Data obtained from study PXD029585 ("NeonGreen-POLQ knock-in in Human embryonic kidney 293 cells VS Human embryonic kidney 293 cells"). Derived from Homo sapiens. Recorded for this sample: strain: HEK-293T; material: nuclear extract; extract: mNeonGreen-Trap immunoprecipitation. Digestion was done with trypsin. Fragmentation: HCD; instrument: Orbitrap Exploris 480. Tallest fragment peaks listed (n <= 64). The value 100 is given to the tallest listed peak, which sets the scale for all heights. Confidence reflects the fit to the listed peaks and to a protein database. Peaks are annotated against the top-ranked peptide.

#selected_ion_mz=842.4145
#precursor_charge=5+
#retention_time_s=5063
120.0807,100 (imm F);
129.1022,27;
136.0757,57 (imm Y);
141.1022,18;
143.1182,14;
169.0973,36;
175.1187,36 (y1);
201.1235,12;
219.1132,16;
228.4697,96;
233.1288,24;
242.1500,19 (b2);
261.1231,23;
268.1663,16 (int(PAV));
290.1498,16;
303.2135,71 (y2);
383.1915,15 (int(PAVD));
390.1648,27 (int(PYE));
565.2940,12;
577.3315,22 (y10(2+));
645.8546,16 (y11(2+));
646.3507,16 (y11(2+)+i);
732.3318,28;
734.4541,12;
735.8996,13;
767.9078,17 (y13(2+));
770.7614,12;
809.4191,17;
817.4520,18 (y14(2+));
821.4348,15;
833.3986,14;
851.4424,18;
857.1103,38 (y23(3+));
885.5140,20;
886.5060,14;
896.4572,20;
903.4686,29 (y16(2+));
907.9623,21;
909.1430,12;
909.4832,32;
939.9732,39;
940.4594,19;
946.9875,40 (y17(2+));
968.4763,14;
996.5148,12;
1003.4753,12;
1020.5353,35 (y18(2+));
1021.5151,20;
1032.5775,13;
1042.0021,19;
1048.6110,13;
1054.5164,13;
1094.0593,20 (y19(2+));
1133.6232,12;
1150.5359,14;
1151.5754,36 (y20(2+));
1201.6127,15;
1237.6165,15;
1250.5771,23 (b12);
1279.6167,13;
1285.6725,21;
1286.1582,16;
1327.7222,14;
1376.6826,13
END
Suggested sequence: LQSGQFGDVGFNPYEPAVDFFSGDVMIHPVTNRPADKR
Confidence: 90%
Other candidates: nothing close
PTMs: none
Molecular formula: C189H279N51O57S
Calculated mass: 4207.0222 Da
Intensity explained: 43%
From protein: Ribosome biogenesis protein BOP1 (BOP1, Q14137)
Taxon: Homo sapiens